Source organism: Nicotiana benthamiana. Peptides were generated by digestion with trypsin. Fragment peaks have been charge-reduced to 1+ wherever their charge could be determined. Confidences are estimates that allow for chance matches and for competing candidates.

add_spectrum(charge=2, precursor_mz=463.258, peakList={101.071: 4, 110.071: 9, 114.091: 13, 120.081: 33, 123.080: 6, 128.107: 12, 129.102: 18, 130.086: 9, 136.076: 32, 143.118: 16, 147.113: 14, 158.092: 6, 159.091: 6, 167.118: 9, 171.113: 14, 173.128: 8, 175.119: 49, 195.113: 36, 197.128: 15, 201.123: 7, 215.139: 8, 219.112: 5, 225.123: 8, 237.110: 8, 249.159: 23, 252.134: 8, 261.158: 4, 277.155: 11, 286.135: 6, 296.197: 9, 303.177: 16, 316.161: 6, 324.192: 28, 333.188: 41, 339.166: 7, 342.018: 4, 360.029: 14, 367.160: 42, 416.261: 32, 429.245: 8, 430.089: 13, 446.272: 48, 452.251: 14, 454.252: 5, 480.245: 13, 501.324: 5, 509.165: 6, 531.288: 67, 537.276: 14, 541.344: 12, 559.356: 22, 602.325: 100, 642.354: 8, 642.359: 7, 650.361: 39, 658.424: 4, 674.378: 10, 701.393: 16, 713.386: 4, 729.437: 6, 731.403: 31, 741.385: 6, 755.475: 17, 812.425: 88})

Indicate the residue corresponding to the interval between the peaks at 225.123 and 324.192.
Difference 99.069, in line with valine (V) (residue mass 99.068).

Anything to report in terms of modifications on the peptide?
Yes, this peptide has cyclisation to pyroglutamate on the N-terminus.

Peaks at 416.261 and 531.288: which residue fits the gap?
A gap of 115.027 fits aspartate (D), residue mass 115.027.

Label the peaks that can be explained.
mz,ion
175.12,y1 +R
303.18,y2 +Q
416.26,y3 +I
531.29,y4 +D
602.33,y5 +A
701.39,y6 +V
225.12,b2 +(-17.03)-QL
324.19,b3 +V
158.09,y1-17
197.13,a2
296.20,a3
454.25,prec-18^2
101.07,imm Q

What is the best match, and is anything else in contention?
{"(-17.03)-QLVADIQR": 0.99}

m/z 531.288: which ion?
m/z: 531.288 | Ion: y4 | Description: the last 4 residues (DIQR), charge 1+

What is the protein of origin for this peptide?
E3 ubiquitin-protein ligase HOS1 (LOC104217582, A0A1U7VW42, Nicotiana sylvestris), residues 143 to 150 (shared; other genes: 5).

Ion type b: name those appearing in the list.
b2 and b3.